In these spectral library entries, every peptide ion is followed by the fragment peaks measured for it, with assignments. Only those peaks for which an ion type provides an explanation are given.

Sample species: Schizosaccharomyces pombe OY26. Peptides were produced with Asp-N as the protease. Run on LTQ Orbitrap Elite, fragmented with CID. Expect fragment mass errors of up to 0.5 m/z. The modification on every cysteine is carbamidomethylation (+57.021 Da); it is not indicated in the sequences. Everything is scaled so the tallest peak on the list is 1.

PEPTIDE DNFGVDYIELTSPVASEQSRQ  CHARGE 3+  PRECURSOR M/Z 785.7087
-----
734.30:1.000 y6
1001.48:0.837 y9
501.49:0.801 y9++
805.35:0.703 y7
545.17:0.685 y10++
1002.52:0.521 y9 isotope
716.45:0.503 y13++
1027.25:0.494 b19++
990.05:0.488 y18++
1267.46:0.478 b11
735.27:0.444 y6 isotope
911.75:0.426 y16++
668.98:0.407 b12-H2O++
1104.82:0.405 b20++
1268.53:0.390 b11 isotope
651.94:0.386 y12++
1088.43:0.373 y10
806.40:0.368 y7 isotope
1053.43:0.348 b9
1063.66:0.334 y19++
533.18:0.318 b5
518.29:0.284 y4
961.58:0.247 y17++
907.36:0.245 b8-NH3
390.21:0.237 y3
1166.49:0.222 b10
1089.56:0.222 y10 isotope
854.40:0.208 y15++
1336.60:0.200 b12-H2O
924.29:0.195 b8
1189.56:0.185 y11
1354.68:0.169 b12
1337.67:0.159 b12-H2O isotope
1054.43:0.149 b9 isotope
-----
Reliability: very high

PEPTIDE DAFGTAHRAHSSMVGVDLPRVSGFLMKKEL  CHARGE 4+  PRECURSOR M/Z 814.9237
-----
870.88:1.000 b17++ or b25+++
759.45:0.383 y13++
975.96:0.340 b19++
944.59:0.208 y17++
1248.65:0.111 b24++
1305.46:0.108 b25++
1053.59:0.086 y19++ or b20++
532.89:0.082 b10++
648.19:0.078 y5
-----
Reliability: very high

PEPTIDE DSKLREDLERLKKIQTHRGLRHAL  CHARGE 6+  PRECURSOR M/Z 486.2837
-----
538.05:1.000 b13+++
-----
Reliability: very high

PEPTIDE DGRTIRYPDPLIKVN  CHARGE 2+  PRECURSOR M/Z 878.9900
-----
1074.46:1.000 b9
813.30:0.928 b14++
821.73:0.704 y14++
666.41:0.672 y6-NH3
1057.47:0.534 b9-NH3
1056.53:0.499 b9-H2O
683.40:0.479 y6
1075.51:0.443 b9 isotope
537.88:0.436 b9++
959.48:0.329 b8
942.46:0.184 b8-NH3
667.42:0.178 y6-NH3 isotope
960.49:0.174 b8 isotope
684.39:0.132 y6 isotope
480.39:0.129 b8++
699.45:0.096 b6
941.42:0.088 b8-H2O
943.45:0.063 b8-NH3 isotope
360.10:0.054 y3
-----
Reliability: very high

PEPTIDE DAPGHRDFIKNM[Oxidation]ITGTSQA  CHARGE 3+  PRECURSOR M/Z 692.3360
-----
662.85:1.000 b18+++
929.88:0.694 b17++
886.35:0.397 b16++
807.14:0.321 b14++
630.47:0.321 y17+++
945.12:0.219 y17++
564.16:0.156 y6
569.44:0.105 b10++
1009.37:0.084 b9
634.26:0.068 b6
-----
Reliability: very high